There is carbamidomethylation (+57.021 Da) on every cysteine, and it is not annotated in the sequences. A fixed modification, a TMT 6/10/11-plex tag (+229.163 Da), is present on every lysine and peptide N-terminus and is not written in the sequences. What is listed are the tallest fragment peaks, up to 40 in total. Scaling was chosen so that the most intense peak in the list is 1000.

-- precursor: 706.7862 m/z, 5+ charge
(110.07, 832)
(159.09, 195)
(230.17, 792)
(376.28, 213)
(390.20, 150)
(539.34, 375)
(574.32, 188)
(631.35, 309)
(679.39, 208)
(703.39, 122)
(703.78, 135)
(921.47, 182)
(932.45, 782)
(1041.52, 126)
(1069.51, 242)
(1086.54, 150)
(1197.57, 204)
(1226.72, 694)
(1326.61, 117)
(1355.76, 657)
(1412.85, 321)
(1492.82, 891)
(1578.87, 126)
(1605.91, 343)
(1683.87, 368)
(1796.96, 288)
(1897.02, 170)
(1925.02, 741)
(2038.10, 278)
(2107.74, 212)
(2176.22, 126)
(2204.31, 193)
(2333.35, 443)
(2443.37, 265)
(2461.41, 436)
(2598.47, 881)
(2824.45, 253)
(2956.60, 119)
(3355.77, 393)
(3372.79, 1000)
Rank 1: CALGWDHQEKLQLHESQKDYK - 0.99
PTMs: only the fixed ones
Formula: C146[13C]16H253N37[15N]4O44S
Calculated mass: 3528.8959 Da
Bond coverage: 15 of 20
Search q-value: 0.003
From protein: Src substrate cortactin (CTTN, Q14247)
Residues: 246-266
Neutral mass: 3528.895 Da
Fragment annotation: 376.28 y1+, 539.34 y2+, 1226.72 y6+, 1355.76 y7+, 1492.82 y8+, 1605.91 y9+, 2204.31 y12+, 2333.35 y13+, 2461.41 y14+, 2598.47 y15+, 2956.60 y18+, 390.20 b1+, 574.32 b3+, 631.35 b4+, 932.45 b6+, 1069.51 b7+, 1197.57 b8+, 1326.61 b9+, 1683.87 b10+, 1796.96 b11+, 1925.02 b12+, 2038.10 b13+, 1041.52 a7+, 1897.02 a12+, 703.39 precursor-NH3^5, 110.07 immonium H, 159.09 immonium W, 230.17 intact tag

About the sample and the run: The sample was prepared from Homo sapiens. Sample conditions: strain: iPSC line with NKX2-1 GFP and SFTPC tdTomato reporters; material: iPSC-derived alveolar epithelial type 2 cells; genotype: doxycycline-inducible KRAS G12D in AAVS1; extract: whole proteome; tmt mix: doxycycline vs vehicle. Enzymatic digestion was performed using trypsin. The instrument used was Q Exactive HF-X. Fragment peaks have been charge-reduced to 1+ wherever their charge could be determined.